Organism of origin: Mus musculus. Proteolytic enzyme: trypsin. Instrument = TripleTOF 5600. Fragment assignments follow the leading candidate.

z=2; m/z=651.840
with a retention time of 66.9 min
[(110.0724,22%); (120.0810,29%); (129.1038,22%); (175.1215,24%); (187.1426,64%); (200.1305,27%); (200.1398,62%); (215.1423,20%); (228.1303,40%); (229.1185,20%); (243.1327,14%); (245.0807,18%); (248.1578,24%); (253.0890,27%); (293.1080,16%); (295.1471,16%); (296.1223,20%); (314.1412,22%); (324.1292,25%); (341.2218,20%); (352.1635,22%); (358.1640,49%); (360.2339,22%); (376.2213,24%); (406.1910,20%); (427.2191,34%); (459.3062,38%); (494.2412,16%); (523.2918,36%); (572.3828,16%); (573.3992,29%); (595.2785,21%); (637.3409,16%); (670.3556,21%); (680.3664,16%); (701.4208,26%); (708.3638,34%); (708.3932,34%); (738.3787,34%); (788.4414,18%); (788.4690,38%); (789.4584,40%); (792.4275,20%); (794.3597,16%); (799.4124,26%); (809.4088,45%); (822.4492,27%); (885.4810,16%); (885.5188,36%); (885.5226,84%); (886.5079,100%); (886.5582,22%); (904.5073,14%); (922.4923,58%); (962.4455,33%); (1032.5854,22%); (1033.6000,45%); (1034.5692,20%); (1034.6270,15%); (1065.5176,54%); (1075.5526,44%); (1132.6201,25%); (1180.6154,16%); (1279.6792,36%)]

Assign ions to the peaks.
120.0810  F immonium
129.1038  y(1)-H2O
200.1398  a(2)
228.1303  b(2)
248.1578  y(2)
341.2218  b(3)
376.2213  y(4)
523.2918  y(5)
670.3556  y(6)
799.4124  y(7)
962.4455  y(8)
1075.5526  y(9)

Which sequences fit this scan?
NLLYEFFGATK
Posterior probability: 0.99

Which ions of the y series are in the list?
y2, y4, y5, y6, y7, y8 and y9.

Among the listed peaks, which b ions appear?
b2 and b3.

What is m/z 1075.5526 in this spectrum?
Peak at m/z 1075.5526, assigned y(9): the last 9 residues (LYEFFGATK), charge 1+.

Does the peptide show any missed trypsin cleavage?
None.